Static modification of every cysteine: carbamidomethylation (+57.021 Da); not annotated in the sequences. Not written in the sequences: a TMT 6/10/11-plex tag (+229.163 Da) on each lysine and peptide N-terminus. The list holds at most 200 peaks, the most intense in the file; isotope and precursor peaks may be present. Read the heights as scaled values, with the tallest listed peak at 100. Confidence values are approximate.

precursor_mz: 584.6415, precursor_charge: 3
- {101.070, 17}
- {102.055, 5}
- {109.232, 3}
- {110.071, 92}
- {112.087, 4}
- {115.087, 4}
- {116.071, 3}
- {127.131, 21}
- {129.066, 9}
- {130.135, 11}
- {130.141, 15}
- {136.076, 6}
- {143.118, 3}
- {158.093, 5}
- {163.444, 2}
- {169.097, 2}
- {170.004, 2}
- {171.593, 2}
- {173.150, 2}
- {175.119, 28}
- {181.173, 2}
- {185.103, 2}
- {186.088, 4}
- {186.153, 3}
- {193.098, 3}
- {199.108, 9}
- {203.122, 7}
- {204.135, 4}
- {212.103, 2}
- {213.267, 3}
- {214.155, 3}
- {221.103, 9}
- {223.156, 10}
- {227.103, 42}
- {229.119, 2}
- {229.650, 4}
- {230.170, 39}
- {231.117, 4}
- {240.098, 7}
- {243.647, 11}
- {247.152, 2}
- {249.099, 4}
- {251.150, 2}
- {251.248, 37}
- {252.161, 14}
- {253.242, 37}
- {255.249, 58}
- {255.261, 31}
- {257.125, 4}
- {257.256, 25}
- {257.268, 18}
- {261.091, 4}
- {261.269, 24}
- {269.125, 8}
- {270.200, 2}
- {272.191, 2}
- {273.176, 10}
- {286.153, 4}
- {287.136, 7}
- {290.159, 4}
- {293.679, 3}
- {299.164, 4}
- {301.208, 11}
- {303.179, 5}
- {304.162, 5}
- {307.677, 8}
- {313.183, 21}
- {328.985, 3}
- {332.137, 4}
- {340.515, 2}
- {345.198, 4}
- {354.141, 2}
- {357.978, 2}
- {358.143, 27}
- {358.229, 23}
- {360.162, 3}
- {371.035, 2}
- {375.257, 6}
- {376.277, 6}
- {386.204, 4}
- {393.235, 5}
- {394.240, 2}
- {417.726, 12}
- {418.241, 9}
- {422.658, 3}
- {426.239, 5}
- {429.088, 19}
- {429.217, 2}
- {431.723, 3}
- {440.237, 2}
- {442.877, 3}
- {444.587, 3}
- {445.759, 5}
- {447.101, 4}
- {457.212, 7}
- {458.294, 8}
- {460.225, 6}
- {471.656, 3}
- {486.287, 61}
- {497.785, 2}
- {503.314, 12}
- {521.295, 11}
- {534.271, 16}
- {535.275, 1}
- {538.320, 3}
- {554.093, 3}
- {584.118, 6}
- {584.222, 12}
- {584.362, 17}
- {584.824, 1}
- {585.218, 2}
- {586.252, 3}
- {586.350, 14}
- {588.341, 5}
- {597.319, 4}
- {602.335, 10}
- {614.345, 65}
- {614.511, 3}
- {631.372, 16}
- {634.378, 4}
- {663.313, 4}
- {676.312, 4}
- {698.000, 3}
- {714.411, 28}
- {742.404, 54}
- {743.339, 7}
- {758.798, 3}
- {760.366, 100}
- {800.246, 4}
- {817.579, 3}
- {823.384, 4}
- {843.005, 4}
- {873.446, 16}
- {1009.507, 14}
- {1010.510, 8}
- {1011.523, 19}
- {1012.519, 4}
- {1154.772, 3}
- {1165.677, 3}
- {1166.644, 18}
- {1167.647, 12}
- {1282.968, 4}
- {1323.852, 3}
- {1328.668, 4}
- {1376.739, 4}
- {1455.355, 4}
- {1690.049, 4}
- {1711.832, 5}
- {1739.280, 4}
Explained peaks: 101.070: Q immonium, 102.055: E immonium, 110.071: H immonium, 112.087: R-17 immonium, 127.131: reporter, 130.135: reporter, 130.141: reporter, 158.093: y1-17, 175.119: y1, 230.170: whole tag, 286.153: y2-18, 287.136: y2-17, 301.208: b1, 304.162: y2, 358.143: int. PEM, 358.229: b2, 360.162: int. EMV, 386.204: y3-17, 431.723: b6-17^2, 440.237: b6^2, 457.212: int. PEMV, 458.294: a3, 486.287: b3, 534.271: y4, 535.275: y4+i, 586.252: int. PEMVE, 586.350: a4, 597.319: b4-17, 614.345: b4, 663.313: y5, 714.411: a5, 742.404: b5, 743.339: y6-17, 760.366: y6, 873.446: y7
Candidates, best first:
1. AGQQQHIPEMVER, 99%
Modifications: only the fixed ones
Theoretical neutral mass: 1750.8987 Da
Backbone bonds with an ion: 11 of 12
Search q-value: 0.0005
From protein: PROP1-like PPR domain-containing protein (A0A3Q2E421)
Observed mass: 1750.903 Da
Order taken from the database: M10-V11

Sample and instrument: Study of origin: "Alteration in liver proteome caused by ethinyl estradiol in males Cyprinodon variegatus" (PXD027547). The origin of the sample is Cyprinodon variegatus. Sample conditions: run type: fraction series; material: liver; sex: male; TMT mix: 5 ethinyl estradiol 100 ng/L pools and 5 solvent control (DMSO) pools; time: 7 days exposure. Enzymatic digestion was performed using trypsin. Data were collected on LTQ Orbitrap Elite.